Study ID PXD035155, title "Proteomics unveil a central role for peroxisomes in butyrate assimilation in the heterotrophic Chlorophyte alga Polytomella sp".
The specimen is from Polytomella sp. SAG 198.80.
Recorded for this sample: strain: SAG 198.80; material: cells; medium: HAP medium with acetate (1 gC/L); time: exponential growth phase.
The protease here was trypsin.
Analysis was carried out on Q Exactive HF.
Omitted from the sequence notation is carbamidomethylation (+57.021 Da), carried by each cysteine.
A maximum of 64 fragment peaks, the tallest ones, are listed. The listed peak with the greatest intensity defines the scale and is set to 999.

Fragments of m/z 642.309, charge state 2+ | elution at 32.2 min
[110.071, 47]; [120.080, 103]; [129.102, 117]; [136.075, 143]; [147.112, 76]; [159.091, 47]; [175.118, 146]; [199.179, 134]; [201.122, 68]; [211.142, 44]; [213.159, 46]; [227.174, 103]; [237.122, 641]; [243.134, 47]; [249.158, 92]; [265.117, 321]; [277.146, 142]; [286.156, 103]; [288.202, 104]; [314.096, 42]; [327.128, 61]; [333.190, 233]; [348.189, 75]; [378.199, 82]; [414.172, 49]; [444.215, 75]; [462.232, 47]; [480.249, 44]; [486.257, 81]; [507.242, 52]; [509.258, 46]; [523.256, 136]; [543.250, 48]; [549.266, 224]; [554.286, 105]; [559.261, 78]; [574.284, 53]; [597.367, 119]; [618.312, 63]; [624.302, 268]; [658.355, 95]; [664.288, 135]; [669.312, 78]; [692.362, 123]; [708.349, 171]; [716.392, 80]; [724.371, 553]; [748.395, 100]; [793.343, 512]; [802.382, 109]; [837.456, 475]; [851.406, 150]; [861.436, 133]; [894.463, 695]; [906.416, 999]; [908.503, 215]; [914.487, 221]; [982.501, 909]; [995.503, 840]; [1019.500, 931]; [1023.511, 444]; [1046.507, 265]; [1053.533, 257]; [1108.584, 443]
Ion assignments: y1 +K = 147.112 | y2 +W = 333.190 | y3 +E = 462.232 | y4 +S = 549.266 | y5 +D = 664.288 | y7 +LE = 906.416 | y8 +L = 1019.500 | b2 +TY = 265.117 | b3 +L = 378.199 | y1-H2O = 129.102 | a2 = 237.122 | imm. Y = 136.075 | imm. W = 159.091
Sequence: TYLLEDSEWK (99%)
PTMs: none | Chemical formula: C59H86N12O20 | Neutral mass: 1282.603 Da | Order taken from the database: T1-Y2, L4-E5